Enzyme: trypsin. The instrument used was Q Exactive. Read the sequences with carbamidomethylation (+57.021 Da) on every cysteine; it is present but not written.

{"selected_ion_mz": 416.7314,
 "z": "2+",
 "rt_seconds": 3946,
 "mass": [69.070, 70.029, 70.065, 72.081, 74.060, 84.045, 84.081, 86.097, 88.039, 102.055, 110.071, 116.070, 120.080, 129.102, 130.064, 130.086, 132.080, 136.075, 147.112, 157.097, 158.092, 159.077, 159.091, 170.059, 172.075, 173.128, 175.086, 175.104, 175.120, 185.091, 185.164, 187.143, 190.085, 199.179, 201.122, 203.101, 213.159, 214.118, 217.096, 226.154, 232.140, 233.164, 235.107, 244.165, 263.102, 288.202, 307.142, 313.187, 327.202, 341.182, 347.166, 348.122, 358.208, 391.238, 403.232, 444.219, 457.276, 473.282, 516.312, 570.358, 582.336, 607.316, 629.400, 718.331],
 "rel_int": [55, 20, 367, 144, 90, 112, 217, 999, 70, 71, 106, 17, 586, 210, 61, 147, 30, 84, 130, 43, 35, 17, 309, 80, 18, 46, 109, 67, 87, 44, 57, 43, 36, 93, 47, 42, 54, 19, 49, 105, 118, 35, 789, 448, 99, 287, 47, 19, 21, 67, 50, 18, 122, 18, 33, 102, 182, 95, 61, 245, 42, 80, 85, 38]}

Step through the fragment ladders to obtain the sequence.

Precursor at m/z 416.7314 and 2+, hence neutral mass 831.448 Da.

y series, C-terminal end first, starting from the mass of water plus a proton (19.018):
y1 147.112: +128.094 = K
y2 244.165: +97.053 = P
y3 358.208: +114.043 = N
y4 457.276: +99.068 = V
y5 570.358: +113.082 = L/I
Intact peptide (MH+) less the final y ion: 262.10 = perhaps D + F, or M + M (order unknown)

The steps fix <gap 262.10>LVNPK, where a mass stands for residues that they leave open. L stands for leucine or isoleucine, which have the same mass.

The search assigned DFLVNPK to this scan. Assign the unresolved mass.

262.10 = DF (calculated 262.095)
Its calculated mass is 831.449 Da, and the precursor gives 831.448.

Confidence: 0.99
Identified fragments: 70.07 [imm(P)]; 72.08 [imm(V)]; 84.08 [imm(K-NH3)]; 86.10 [imm(L/I)]; 88.04 [a1]; 120.08 [imm(F)]; 129.10 [y1-H2O]; 130.09 [y1-NH3]; 147.11 [y1]; 185.16 [int(LV-CO)]; 213.16 [int(LV)]; 214.12 [int(VN)]; 226.15 [y2-H2O]; 235.11 [a2]; 244.17 [y2]; 263.10 [b2]; 327.20 [int(LVN)]; 341.18 [y3-NH3]; 358.21 [y3]; 457.28 [y4]; 570.36 [y5]